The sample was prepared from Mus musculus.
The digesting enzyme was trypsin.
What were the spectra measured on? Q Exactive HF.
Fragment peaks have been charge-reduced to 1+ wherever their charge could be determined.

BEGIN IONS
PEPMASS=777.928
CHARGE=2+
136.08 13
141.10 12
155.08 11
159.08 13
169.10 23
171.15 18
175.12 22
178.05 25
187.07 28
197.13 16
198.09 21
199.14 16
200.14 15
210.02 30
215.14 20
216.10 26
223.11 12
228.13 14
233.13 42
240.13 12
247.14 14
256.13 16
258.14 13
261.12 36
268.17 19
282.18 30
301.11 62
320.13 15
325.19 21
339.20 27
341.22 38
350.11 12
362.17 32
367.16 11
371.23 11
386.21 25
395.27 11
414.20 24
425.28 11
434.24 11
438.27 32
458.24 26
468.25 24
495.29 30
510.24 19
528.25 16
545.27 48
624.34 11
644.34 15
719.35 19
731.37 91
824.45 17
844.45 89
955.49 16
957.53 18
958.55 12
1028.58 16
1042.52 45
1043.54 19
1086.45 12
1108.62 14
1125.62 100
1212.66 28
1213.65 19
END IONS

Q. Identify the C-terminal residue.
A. That is arginine (R).

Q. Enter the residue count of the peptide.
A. A total of 15 residues.

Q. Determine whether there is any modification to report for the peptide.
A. No.

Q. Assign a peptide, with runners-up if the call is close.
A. LTQSPAILSVSPGER [near certain]

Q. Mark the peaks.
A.
- 175.12: y1
- 458.24: y4
- 545.27: y5
- 644.34: y6
- 731.37: y7
- 844.45: y8
- 957.53: y9
- 1028.58: y10
- 1125.62: y11
- 1212.66: y12
- 215.14: b2
- 197.13: b2-H2O
- 325.19: b3-H2O
- 256.13: SPA internal
- 282.18: PAI internal
- 395.27: PAIL internal
- 414.20: TQSP internal

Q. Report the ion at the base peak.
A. The identity of the m/z 1125.62 peak is y11: the last 11 residues (PAILSVSPGER), charge 1+.

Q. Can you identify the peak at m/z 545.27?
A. The signal at m/z 545.27 corresponds to y5, namely the last 5 residues (SPGER), charge 1+.

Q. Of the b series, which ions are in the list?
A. b2.